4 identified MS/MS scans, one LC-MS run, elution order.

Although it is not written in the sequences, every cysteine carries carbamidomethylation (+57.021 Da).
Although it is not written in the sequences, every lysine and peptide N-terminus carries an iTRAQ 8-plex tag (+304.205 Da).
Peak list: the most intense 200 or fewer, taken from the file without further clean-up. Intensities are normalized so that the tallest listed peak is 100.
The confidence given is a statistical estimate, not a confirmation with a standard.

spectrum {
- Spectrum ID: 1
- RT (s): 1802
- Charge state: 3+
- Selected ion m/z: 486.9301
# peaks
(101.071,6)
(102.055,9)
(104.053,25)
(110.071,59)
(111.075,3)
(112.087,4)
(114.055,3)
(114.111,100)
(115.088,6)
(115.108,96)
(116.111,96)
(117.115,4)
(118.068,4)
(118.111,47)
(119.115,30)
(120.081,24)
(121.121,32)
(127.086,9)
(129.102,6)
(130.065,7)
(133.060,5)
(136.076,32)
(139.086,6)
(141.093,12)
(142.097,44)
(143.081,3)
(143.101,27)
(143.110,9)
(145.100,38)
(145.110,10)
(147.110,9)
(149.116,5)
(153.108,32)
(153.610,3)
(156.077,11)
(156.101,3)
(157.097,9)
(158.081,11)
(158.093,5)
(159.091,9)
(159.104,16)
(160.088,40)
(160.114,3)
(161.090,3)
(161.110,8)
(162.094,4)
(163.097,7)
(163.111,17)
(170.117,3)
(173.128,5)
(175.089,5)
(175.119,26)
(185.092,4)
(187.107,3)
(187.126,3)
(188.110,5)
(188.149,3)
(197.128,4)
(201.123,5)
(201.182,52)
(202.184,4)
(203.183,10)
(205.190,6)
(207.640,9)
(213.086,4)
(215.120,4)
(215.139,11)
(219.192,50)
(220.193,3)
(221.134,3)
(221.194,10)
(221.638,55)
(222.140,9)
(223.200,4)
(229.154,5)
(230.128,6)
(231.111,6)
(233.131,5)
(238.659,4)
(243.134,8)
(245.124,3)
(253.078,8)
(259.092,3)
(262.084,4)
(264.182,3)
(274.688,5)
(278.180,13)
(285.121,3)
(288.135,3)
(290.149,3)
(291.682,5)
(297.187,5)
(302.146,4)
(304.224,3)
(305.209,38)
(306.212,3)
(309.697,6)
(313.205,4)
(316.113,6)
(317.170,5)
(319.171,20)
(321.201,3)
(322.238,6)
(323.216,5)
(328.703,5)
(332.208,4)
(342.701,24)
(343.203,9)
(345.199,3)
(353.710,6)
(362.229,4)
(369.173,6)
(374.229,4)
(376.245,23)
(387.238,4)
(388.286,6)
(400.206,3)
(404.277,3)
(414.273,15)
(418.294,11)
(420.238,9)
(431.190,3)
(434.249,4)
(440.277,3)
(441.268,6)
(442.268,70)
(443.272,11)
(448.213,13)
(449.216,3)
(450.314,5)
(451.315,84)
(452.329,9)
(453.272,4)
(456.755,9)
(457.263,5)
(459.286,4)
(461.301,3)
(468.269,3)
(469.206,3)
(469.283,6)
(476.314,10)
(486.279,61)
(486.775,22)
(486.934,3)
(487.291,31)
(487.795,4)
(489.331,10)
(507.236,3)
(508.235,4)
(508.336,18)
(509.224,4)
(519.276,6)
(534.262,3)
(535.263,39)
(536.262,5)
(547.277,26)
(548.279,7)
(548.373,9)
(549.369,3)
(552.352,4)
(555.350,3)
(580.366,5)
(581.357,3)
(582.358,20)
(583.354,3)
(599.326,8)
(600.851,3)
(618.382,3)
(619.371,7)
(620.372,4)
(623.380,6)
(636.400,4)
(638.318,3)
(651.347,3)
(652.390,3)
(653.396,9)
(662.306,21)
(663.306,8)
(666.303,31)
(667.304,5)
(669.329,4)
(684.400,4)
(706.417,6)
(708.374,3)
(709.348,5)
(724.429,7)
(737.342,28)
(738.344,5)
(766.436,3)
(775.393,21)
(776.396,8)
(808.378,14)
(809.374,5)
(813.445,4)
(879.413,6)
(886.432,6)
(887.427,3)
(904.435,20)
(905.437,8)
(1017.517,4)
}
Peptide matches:
- HIELDVEGSR (confidence 0.99)
Modifications: only the fixed ones
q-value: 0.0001
Observed mass: 1457.768 Da
Identified fragments:
y1 +R	175.119
y3 +GS	319.171
y3²⁺	160.088
y4 +E	448.213
y5 +V	547.277
y6 +D	662.306
y7 +L	775.393
y8 +E	904.435
y9 +I	1017.517
b1 +H	442.268
b1²⁺	221.638
b2 +I	555.350
b2²⁺	278.180
b3 +E	684.400
b3²⁺	342.701
b5²⁺ +LD	456.755
b8²⁺ +VEG	599.326
y1-NH3	158.093
y2-NH3	245.124
y3-NH3	302.146
y4-NH3	431.190
y8-H2O	886.432
a1	414.273
precursor³⁺	486.934
immonium E	102.055
immonium H	110.071
immonium R-NH3	112.087
tag ion	305.209
reporter ion	114.111
reporter ion	115.108
reporter ion	116.111
reporter ion	117.115
reporter ion	118.111
reporter ion	119.115
reporter ion	121.121
immonium H iso1	111.075
b1²⁺ iso1	222.140
tag ion iso1	306.212
b3²⁺ iso1	343.203
b1 iso1	443.272
y4 iso1	449.216
y5 iso1	548.279
y6 iso1	663.306
y7 iso1	776.396
y8 iso1	905.437

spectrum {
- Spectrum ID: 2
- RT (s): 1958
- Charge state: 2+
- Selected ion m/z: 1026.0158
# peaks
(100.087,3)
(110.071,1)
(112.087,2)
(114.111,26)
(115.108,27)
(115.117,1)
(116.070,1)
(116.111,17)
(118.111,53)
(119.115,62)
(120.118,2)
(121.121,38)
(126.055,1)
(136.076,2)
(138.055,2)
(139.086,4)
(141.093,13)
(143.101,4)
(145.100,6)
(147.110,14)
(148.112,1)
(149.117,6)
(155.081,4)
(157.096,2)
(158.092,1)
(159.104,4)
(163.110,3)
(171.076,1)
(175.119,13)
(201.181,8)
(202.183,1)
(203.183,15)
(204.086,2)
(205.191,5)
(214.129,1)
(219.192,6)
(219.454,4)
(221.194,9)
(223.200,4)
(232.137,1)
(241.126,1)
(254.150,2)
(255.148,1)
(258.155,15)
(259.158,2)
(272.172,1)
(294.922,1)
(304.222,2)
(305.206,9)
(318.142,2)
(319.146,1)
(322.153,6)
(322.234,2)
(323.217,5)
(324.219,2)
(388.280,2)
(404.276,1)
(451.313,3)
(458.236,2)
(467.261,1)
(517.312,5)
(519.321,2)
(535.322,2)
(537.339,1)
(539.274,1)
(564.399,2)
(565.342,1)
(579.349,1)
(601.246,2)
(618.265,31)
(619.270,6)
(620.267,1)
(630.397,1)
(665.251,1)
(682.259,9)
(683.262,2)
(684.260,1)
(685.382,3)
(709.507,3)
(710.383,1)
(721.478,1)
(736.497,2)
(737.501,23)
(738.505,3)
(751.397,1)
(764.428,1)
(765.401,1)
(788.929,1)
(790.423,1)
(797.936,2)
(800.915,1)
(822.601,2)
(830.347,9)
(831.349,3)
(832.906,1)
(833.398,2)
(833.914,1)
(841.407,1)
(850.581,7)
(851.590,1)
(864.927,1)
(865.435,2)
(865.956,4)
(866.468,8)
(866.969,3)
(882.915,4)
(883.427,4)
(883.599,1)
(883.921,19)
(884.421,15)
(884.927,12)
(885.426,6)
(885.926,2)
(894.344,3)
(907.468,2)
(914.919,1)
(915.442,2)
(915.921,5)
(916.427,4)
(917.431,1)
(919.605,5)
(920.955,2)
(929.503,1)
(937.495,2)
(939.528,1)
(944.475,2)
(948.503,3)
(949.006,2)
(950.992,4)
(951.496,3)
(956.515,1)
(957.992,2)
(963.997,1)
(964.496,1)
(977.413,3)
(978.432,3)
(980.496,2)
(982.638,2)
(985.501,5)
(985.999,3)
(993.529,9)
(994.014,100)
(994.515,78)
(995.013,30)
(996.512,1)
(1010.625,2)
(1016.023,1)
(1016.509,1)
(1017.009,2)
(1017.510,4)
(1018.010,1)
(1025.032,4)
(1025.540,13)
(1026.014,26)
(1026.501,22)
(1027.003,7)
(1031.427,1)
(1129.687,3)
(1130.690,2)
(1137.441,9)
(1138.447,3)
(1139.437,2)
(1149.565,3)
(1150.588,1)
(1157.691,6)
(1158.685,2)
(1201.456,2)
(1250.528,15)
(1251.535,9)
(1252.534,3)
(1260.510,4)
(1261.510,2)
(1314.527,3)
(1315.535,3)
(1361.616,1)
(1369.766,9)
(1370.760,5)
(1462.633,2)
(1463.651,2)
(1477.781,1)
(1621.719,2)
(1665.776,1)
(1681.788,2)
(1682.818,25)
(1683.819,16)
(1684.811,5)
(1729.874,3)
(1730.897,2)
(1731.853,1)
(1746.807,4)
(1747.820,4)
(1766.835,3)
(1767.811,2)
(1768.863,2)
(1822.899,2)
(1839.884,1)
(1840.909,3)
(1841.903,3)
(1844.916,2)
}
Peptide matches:
- KLCFPDCAEM(+15.99)R (confidence 0.99)
Modifications: oxidation on M10
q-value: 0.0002
Observed mass: 2050.017 Da
Identified fragments:
y1 +R	175.119
y2 +M(+15.99)	322.153
y5 +CAE	682.259
y7 +PD	894.344
y9 +CF	1201.456
y10 +L	1314.527
b1 +K	737.501
b2 +L	850.581
b3 +C	1010.625
b4 +F	1157.691
b6 +PD	1369.766
b6²⁺	685.382
b7²⁺ +C	765.401
b8²⁺ +A	800.915
b9 +E	1729.874
b9²⁺	865.435
y1-NH3	158.092
y2-CH4SO	258.155
y4-CH4SO	458.236
y5-CH4SO	618.265
y7-CH4SO	830.347
y8-CH4SO	977.413
y9-CH4SO	1137.441
y10-CH4SO	1250.528
a1	709.507
a2	822.601
a3	982.638
a4	1129.687
precursor-CH4SO²⁺	994.014
precursor-H2O²⁺	1017.009
precursor-NH3²⁺	1017.510
precursor²⁺	1026.014
immonium R-NH3	112.087
reporter ion	114.111
reporter ion	115.108
reporter ion	115.117
reporter ion	116.111
reporter ion	118.111
reporter ion	119.115
reporter ion	120.118
reporter ion	121.121
y2-CH4SO iso1	259.158
y5-CH4SO iso1	619.270
y5 iso1	683.262
y5 iso2	684.260
b1 iso1	738.505
y7-CH4SO iso1	831.349
b2 iso1	851.590
precursor-CH4SO²⁺ iso1	994.515
precursor-CH4SO²⁺ iso2	995.013
precursor-NH3²⁺ iso1	1018.010
a4 iso1	1130.690
y9-CH4SO iso1	1138.447
b4 iso1	1158.685
y10-CH4SO iso1	1251.535
y10-CH4SO iso2	1252.534
y10 iso1	1315.535
b6 iso1	1370.760

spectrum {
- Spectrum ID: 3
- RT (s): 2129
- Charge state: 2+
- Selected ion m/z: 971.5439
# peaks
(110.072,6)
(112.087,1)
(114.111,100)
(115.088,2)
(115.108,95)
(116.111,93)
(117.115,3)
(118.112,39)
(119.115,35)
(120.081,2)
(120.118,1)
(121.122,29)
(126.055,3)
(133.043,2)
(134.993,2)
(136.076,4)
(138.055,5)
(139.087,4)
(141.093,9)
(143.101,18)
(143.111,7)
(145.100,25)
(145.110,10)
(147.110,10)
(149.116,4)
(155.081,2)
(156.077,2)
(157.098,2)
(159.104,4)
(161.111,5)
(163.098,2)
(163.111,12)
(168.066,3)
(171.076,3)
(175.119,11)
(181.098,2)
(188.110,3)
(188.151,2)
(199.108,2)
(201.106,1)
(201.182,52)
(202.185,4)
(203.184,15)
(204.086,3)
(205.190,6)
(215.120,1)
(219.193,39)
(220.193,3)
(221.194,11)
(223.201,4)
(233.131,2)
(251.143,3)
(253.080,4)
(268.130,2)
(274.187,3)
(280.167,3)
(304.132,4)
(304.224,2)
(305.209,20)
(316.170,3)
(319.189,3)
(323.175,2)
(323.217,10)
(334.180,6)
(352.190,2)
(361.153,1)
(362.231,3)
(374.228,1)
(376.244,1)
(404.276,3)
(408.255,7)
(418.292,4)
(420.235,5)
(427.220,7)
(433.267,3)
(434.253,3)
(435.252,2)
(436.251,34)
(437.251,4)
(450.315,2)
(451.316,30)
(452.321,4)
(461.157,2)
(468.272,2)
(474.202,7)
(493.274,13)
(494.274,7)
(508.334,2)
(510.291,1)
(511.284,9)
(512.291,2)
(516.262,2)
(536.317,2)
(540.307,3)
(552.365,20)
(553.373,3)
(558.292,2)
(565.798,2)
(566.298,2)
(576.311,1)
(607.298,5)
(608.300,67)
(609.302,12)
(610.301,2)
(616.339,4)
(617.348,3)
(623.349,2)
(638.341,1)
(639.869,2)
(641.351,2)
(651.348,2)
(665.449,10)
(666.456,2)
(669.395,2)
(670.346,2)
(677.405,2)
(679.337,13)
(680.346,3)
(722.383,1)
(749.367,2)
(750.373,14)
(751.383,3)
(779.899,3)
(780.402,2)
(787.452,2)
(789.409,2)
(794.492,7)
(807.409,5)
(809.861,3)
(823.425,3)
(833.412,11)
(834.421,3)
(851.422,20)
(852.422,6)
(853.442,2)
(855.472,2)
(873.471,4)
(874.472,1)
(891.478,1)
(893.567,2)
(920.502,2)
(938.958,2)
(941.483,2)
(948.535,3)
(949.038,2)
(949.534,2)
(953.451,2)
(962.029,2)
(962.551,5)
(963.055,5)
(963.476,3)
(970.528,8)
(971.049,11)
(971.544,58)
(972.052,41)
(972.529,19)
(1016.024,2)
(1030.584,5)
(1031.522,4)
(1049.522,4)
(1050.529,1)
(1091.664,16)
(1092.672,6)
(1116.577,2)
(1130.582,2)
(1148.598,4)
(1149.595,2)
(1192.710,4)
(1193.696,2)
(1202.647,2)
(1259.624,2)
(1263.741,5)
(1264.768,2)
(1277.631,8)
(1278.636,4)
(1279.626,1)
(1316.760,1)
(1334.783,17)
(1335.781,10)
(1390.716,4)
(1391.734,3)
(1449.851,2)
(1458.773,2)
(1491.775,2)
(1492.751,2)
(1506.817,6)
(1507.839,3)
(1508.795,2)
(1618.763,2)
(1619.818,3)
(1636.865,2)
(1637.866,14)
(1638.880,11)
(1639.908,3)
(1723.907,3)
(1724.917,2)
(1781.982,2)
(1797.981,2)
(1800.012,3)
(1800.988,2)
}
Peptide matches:
- MGN(+0.98)AATPTVEITK (confidence 0.99)
Modifications: deamidation on N3
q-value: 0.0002
Observed mass: 1941.073 Da
Identified fragments:
y1 +K	451.316
y2 +T	552.365
y3 +I	665.449
y4 +E	794.492
y5 +V	893.567
y7 +PT	1091.664
y8 +T	1192.710
y9 +A	1263.741
y10 +A	1334.783
y12 +GN(+0.98)	1506.817
b1 +M	436.251
b2 +G	493.274
b3 +N(+0.98)	608.300
b4 +A	679.337
b5 +A	750.373
b6 +T	851.422
b8 +PT	1049.522
b9 +V	1148.598
b10 +E	1277.631
b11 +I	1390.716
b12 +T	1491.775
y10-H2O	1316.760
b6-H2O	833.412
b8-H2O	1031.522
b9-H2O	1130.582
b10-H2O	1259.624
a1	408.255
a5	722.383
a6	823.425
precursor²⁺	971.544
int. TP-H2O	181.098
int. TP	199.108
int. PTVE	427.220
int. PTVEIT	641.351
reporter ion	114.111
reporter ion	115.108
reporter ion	116.111
reporter ion	117.115
reporter ion	118.112
reporter ion	119.115
reporter ion	120.118
reporter ion	121.122
b1 iso1	437.251
y1 iso1	452.321
b2 iso1	494.274
y2 iso1	553.373
b3 iso1	609.302
b3 iso2	610.301
y3 iso1	666.456
b4 iso1	680.346
b6-H2O iso1	834.421
b6 iso1	852.422
precursor²⁺ iso1	972.052
b8 iso1	1050.529
y7 iso1	1092.672
b9 iso1	1149.595
b10 iso1	1278.636
y10 iso1	1335.781

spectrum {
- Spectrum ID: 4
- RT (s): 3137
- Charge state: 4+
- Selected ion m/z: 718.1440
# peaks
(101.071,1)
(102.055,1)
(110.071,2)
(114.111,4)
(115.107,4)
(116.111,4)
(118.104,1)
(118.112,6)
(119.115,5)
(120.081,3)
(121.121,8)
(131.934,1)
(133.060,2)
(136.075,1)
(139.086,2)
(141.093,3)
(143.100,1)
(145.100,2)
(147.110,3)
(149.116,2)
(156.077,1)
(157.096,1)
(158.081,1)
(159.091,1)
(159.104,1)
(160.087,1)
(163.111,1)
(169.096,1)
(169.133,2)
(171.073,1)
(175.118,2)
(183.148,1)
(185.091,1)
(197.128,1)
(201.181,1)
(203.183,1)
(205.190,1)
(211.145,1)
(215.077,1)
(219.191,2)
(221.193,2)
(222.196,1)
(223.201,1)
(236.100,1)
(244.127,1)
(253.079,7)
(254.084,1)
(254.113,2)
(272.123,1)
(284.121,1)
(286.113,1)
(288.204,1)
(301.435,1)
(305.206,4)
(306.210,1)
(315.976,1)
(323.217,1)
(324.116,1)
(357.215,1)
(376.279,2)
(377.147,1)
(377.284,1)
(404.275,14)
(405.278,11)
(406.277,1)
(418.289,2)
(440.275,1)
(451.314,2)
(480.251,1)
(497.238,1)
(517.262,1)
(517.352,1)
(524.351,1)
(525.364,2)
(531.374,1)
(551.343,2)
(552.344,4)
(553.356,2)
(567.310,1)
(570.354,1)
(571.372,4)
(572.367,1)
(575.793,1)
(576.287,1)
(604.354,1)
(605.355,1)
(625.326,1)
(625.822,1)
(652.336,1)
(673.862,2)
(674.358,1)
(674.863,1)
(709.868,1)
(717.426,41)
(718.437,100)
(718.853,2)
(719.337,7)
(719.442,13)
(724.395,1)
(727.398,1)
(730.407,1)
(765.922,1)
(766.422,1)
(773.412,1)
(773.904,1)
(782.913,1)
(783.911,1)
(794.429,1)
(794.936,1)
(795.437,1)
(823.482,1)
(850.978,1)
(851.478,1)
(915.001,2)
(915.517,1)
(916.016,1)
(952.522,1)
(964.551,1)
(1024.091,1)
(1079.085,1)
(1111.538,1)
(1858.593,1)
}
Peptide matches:
- TMDFDKLAGLQVTQPVPSSIGG (confidence 0.90)
Modifications: only the fixed ones
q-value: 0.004
Observed mass: 2868.547 Da
Identified fragments:
y2 +GG	133.060
y6	517.262
b3 +TMD	652.336
b6²⁺ +FDK	673.862
b7²⁺ +L	730.407
b8²⁺ +A	765.922
b9²⁺ +G	794.429
b10²⁺ +L	850.978
b11²⁺ +Q	915.001
b12²⁺ +V	964.551
b14²⁺ +TQ	1079.085
immonium Q	101.071
reporter ion	114.111
reporter ion	115.107
reporter ion	116.111
reporter ion	118.104
reporter ion	118.112
reporter ion	119.115
reporter ion	121.121
b6²⁺ iso1	674.358
b6²⁺ iso2	674.863
b8²⁺ iso1	766.422
b9²⁺ iso1	794.936
b9²⁺ iso2	795.437
b10²⁺ iso1	851.478

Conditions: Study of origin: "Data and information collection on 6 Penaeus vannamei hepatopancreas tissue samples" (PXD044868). Taxonomy: Penaeus vannamei. Sample details: material: hepatopancreas; treatment: white spot syndrome virus infection; time: 12 h post infection. Enzymatic digestion was performed using trypsin. Recorded on Q Exactive HF.